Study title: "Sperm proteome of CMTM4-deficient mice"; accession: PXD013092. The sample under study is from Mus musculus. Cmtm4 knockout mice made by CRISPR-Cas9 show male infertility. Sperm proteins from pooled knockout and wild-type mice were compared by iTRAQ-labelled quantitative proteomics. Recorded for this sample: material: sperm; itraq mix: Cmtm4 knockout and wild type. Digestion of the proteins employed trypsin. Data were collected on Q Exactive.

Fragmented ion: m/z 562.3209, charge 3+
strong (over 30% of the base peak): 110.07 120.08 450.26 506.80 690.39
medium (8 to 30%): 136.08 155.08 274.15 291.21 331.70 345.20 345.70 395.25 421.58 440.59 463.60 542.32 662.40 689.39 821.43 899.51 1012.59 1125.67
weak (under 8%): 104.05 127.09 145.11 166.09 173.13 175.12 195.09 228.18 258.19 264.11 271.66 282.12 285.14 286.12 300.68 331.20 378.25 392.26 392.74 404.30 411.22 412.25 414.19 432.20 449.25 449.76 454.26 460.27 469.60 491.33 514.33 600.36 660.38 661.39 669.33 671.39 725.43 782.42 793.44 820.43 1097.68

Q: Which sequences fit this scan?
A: (+144.10)-LRGEALDLLHGSLF, probability 99%

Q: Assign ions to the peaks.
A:
y1+ 166.09
b1+ 258.19
b4+ 600.36
b4++ 300.68
b5+ 671.39
b6++ 392.74
b7+ 899.51
b7++ 450.26
b8+ 1012.59
b8++ 506.80
b9+ 1125.67
b11++ 660.38
a9+ 1097.68
int HG 195.09
int HGS-H2O 264.11
int HGS 282.12
H immonium 110.07
F immonium 120.08
cleaved tag 145.11

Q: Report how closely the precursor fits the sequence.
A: The error is -1.3 ppm relative to the theoretical m/z of 562.3216.

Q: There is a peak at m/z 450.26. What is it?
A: It is b7++ at m/z 450.26: the first 7 residues (LRGEALD), charge 2+.

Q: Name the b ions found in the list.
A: b1, b4, b5, b6, b7, b8, b9 and b11.